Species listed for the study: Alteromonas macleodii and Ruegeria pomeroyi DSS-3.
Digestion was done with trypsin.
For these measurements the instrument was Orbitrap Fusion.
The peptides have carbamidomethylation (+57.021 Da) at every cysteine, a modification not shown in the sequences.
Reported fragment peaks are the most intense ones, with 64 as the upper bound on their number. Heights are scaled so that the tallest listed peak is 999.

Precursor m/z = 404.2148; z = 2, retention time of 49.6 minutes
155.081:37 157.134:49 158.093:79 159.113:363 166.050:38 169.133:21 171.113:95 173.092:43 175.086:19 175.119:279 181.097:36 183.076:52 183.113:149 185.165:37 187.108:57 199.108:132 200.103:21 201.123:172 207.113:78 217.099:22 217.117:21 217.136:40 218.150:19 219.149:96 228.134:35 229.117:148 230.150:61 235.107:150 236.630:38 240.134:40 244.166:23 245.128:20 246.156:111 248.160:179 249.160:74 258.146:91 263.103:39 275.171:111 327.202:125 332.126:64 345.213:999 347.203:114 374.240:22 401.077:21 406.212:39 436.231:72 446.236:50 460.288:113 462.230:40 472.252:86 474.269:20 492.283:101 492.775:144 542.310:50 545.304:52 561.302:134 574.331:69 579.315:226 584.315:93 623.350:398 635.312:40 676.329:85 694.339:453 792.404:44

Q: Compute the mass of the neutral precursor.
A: 806.415 Da. Working: subtract the proton mass 1.00728 from the m/z, then multiply by 2.

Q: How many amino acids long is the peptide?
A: Residue count: 7.

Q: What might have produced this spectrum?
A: IDSFPTK
Conf.: 99%

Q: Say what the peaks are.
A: 248.160 -> y(2) +TK, 345.213 -> y(3) +P, 492.283 -> y(4) +F, 579.315 -> y(5) +S, 694.339 -> y(6) +D, 229.117 -> b(2) +ID, 230.150 -> y(2)-H2O, 327.202 -> y(3)-H2O, 474.269 -> y(4)-H2O, 561.302 -> y(5)-H2O, 676.329 -> y(6)-H2O, 201.123 -> a(2), 171.113 -> int. PT-CO, 181.097 -> int. PT-H2O, 199.108 -> int. PT, 207.113 -> int. SF-CO, 217.099 -> int. SF-H2O, 235.107 -> int. SF, 245.128 -> int. FP